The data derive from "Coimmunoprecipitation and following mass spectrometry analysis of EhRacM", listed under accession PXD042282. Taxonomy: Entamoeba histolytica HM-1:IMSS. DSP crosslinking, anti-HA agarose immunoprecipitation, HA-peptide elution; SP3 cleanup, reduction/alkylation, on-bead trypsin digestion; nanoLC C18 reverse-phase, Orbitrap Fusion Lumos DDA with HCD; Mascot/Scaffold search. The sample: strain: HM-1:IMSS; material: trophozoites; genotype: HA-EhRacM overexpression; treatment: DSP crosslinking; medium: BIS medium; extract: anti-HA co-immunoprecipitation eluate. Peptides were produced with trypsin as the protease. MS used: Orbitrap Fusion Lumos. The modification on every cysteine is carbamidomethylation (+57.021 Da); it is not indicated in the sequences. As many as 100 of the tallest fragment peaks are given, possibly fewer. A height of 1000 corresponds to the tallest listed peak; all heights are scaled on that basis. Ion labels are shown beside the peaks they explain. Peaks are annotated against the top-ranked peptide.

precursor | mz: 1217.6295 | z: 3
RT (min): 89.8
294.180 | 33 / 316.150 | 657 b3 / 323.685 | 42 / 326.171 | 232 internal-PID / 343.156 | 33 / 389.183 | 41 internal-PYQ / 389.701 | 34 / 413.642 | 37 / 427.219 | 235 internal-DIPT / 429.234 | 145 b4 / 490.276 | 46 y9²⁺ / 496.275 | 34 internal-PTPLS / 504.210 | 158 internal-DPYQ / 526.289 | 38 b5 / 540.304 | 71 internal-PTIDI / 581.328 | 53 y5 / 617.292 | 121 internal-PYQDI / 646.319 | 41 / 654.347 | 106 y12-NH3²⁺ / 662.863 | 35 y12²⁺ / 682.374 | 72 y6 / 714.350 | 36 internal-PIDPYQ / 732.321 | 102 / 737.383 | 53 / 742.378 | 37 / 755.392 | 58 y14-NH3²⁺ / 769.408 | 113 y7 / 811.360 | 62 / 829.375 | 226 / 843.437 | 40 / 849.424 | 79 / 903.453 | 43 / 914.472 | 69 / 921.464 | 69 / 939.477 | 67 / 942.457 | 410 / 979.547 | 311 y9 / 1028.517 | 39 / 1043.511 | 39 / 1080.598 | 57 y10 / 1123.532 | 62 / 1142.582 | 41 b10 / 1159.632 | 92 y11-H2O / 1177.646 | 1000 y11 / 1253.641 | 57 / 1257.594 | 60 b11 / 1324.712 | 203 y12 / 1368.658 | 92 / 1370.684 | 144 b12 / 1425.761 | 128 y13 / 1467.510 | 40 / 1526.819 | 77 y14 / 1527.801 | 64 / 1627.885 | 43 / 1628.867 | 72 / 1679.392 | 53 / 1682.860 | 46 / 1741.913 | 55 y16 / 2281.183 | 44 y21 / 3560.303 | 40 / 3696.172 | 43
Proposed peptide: SDLIPIDPYQDIPTIDINTTTFPTPLSTYTVAK [very strong]
Modifications: none | Chemical formula: C167H260N36O55 | Mass error: +0.3 ppm | Explained intensity: 67% | Bond coverage: 16 of 32 | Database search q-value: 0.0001 | Protein: Ral GTPase-activating protein subunit alpha/beta N-terminal domain-containing protein (EHI_140360, C4M484) | Taxon: Entamoeba histolytica | Residues the ladder does not order: S1-L3, I6-Q10, P13-I17, N18-T19, P25-L26, Y29-K33